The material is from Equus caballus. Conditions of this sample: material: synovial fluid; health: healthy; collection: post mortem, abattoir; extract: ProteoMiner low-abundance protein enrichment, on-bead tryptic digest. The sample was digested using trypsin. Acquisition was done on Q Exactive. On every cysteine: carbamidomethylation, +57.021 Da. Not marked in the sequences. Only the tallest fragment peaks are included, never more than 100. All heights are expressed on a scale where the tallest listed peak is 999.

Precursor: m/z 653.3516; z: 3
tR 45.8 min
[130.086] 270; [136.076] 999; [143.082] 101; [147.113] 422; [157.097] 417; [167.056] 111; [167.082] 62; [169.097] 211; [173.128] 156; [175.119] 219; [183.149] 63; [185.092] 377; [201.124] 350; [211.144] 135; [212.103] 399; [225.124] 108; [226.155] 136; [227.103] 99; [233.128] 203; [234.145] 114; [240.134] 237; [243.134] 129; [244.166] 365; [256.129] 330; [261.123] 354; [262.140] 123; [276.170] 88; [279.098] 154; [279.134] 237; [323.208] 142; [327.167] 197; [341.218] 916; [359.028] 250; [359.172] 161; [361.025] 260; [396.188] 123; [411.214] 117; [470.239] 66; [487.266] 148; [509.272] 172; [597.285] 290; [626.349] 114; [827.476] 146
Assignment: SPAASIVYDLNPNFKPPK [90%]
Molecular formula: C91H140N22O26; Theoretical neutral mass: 1957.0309 Da; Mass error: +1.0 ppm; Matched intensity: 71%; Cleavages seen: 8 of 17; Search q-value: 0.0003; Measured neutral mass: 1957.033 Da
Peak labels: 136.08 Imm-Y; 341.22 y3; 147.11 y1; 157.10 a2; 212.10 int NP; 185.09 b2; 244.17 y2; 201.12 int SI; 256.13 b3; 130.09 y1-NH3; 240.13 int PAA; 169.10 int PA; 327.17 b4; 509.27 b6-H2O; 359.17 int PNF; 173.13 int SI-CO; 279.10 int YD; 487.27 int PNFK; 827.48 y7; 323.21 y3-H2O; 226.16 y2-H2O; 396.19 b5-H2O; 626.35 b7; 143.08 int AA; 276.17 int FK; 167.08 b2-H2O